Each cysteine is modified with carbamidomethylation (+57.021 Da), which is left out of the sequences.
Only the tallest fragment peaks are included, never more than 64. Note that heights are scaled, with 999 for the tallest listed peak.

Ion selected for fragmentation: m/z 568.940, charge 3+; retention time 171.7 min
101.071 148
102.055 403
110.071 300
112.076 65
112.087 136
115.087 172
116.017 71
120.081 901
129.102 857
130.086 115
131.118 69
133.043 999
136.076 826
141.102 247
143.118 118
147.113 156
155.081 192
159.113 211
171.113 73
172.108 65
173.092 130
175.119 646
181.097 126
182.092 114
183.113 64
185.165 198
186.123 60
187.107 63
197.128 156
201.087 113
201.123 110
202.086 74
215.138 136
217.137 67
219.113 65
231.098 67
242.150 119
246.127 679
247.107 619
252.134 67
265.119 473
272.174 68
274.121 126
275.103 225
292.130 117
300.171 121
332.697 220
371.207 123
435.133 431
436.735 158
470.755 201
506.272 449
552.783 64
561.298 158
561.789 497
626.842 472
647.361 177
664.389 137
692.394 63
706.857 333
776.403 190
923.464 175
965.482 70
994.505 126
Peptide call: EYCIQAFESFVRR
Posterior probability: 90%
Modified residues: only the fixed ones | Cleavages seen: 6 of 12 | Taxon: Homo sapiens | Precursor neutral mass: 1703.798 Da
Assignments: {"y1": 175.119, "y5": 664.389, "y5^2+": 332.697, "y7^2+": 470.755, "y8^2+": 506.272, "y10^2+": 626.842, "y11^2+": 706.857, "y5-NH3": 647.361, "y6-NH3": 776.403, "y7-NH3": 923.464, "y8-NH3": 994.505, "y9-H2O^2+": 561.298, "y9-NH3^2+": 561.789, "b2-H2O": 275.103, "b3-H2O": 435.133, "a1": 102.055, "a2": 265.119, "internal-AF": 219.113, "internal-IQ": 242.150, "internal-CI-CO": 246.127, "internal-CI": 274.121, "immonium Q": 101.071, "immonium R-NH3": 112.087, "immonium F": 120.081, "immonium C(cam)": 133.043, "immonium Y": 136.076}

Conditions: Origin (species): Homo sapiens. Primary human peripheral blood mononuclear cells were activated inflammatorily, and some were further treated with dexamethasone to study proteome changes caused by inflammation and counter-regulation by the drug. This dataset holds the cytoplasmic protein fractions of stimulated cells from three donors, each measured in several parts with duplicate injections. Experimental condition: material: peripheral blood mononuclear cells; treatment: inflammatory stimulation; extract: cytoplasmic protein fraction; method: Q Exactive, shotgun LC-MS/MS. The proteins had been digested by trypsin. For these spectra the fragmentation method was HCD.